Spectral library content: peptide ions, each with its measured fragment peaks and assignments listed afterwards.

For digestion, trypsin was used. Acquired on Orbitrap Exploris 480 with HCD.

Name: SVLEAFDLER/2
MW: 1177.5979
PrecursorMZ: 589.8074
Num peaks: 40
120.081 27 imm. F
129.102 19
136.076 11
143.118 15
147.113 16
159.113 100 a2
171.113 11
175.119 18 y1
185.165 38
187.108 67 b2
199.180 46
213.160 44
215.139 30 LE-CO internal
227.175 27
243.134 30 LE internal
244.166 10
300.191 14 b3
326.244 22
371.191 10
417.246 16 y3
532.271 15 y4
533.284 18
573.286 23
578.314 13
679.342 38 y5
686.828 20
691.399 9
741.377 63
750.377 86 y6
779.403 9
800.392 20
805.444 19
854.460 19
861.412 11 y7-H2O
879.421 74 y7
952.509 38
965.504 16
966.484 10
967.551 14
992.505 77 y8
Confidence: high, 99%

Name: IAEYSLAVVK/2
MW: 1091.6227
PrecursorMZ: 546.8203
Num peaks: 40
102.055 14 imm. E
110.071 25
120.081 100
129.102 14 y1-H2O
130.086 11 y1-NH3
136.076 46 imm. Y
147.113 23 y1
157.133 40 a2
171.076 9
173.092 9
175.119 8
185.128 44 b2
189.087 10
191.118 13
246.181 8 y2
268.166 17
285.133 20
416.285 8 y4
418.265 14
430.187 7
448.198 60
474.275 9
509.214 8
510.213 9
565.300 16
616.403 15 y6
623.301 8
665.370 12
693.336 8
694.339 14
711.415 12
728.367 12
729.366 22
779.465 19 y7
807.427 12
810.481 24
833.455 8
875.427 16
908.509 31 y8
979.544 33 y9
Confidence: high, 99%

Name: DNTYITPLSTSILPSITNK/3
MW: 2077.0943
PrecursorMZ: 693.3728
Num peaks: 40
120.065 18
129.102 7 y1-H2O
183.149 9 PL-CO internal
185.164 24
211.143 7 PL internal
213.086 9
213.159 35
230.076 22 b2
230.113 31
260.104 6
261.155 7 y2
298.176 7 PLS internal
313.114 15 b3-H2O
330.189 18 y6++
331.124 17 b3
362.203 12 y3
399.228 6
424.218 7
467.250 15
476.176 12 b4-H2O
494.181 8
530.257 11
586.798 8
587.300 8
607.270 8 b5
659.371 100 y6
685.897 9 y13++
690.307 8 b6-H2O
691.299 6 b6-NH3
708.319 8 b6
714.451 7
772.455 38 y7
847.429 17
885.539 14 y8
972.571 12 y9
1001.471 6
1027.621 6
1059.508 26
1073.620 7 y10
1160.647 10 y11
Confidence: high, 99%

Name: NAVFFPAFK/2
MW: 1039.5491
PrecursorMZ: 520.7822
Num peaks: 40
120.081 76 imm. F
129.102 39 y1-H2O
130.087 10 y1-NH3
136.076 51
141.066 16
143.118 12
147.113 22 y1
158.092 59 a2
175.119 17
185.165 15
186.087 45 b2
199.180 65
201.123 14
227.175 19
233.164 16
251.100 17
267.148 10 b3-H2O
285.156 27 b3
294.182 16 y2
320.187 10
342.202 22
462.271 64 y4
473.283 15
506.302 10
541.819 11
586.368 33
598.362 20
609.339 22 y5
647.896 18
699.448 23
756.407 50 y6
762.451 10
763.447 12
779.367 18
814.480 100
830.440 10
855.475 30 y7
926.455 10
927.559 14
936.499 11
Confidence: high, 99%